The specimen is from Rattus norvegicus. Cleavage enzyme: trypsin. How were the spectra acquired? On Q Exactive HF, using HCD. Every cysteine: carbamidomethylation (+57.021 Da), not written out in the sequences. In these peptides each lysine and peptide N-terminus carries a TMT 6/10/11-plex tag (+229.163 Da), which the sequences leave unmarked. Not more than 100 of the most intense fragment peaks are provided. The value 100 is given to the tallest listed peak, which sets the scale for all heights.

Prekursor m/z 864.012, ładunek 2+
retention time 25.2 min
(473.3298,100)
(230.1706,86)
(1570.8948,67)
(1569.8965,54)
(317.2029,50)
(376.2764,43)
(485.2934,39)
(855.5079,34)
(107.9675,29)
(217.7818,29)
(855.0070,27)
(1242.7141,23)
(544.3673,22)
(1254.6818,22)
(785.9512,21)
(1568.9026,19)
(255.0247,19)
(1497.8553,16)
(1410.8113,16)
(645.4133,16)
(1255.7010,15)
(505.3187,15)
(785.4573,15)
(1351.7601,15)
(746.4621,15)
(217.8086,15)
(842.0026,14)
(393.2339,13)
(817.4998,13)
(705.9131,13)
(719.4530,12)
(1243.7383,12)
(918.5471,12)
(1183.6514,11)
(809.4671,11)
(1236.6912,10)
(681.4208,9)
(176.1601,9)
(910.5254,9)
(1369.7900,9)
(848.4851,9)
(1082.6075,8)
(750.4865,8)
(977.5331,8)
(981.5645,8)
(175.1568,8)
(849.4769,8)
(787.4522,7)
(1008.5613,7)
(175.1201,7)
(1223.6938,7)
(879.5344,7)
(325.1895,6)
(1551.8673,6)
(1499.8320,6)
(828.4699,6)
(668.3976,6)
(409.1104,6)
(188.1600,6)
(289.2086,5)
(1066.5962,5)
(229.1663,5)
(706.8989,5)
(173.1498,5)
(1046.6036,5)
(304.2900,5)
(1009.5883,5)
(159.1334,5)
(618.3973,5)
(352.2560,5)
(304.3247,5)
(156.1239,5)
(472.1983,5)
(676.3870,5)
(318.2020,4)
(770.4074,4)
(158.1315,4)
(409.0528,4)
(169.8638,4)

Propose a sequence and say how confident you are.
SPAPVQTATTAPK (0.99)

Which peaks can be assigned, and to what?
cleaved tag (230.1706), a1 (289.2086), b1 (317.2029), internal PVQ (325.1895), y1 (376.2764), y2 (473.3298), b3 (485.2934), y3 (544.3673), y4 (645.4133), b5 (681.4208), y12++ (705.9131), y5 (746.4621), b6 (809.4671), y6 (817.4998), parent-H2O++ (855.0070), parent-NH3++ (855.5079), b7 (910.5254), y7 (918.5471), b8 (981.5645), y8 (1046.6036), b9 (1082.6075), b10 (1183.6514), b11-H2O (1236.6912), y10 (1242.7141), b11 (1254.6818), b12 (1351.7601), y12 (1410.8113)

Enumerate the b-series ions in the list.
b1, b3, b5, b6, b7, b8, b9, b10, b11 and b12.

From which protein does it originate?
Eukaryotic translation initiation factor 4 gamma, 3 (Eif4g3, A0A8I6A378), residues 680 to 692 (not unique: other genes encoding it, 1).

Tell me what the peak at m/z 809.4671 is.
The signal at m/z 809.4671 corresponds to b6, namely the first 6 residues (SPAPVQ), charge 1+.

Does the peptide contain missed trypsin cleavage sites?
Count: 0.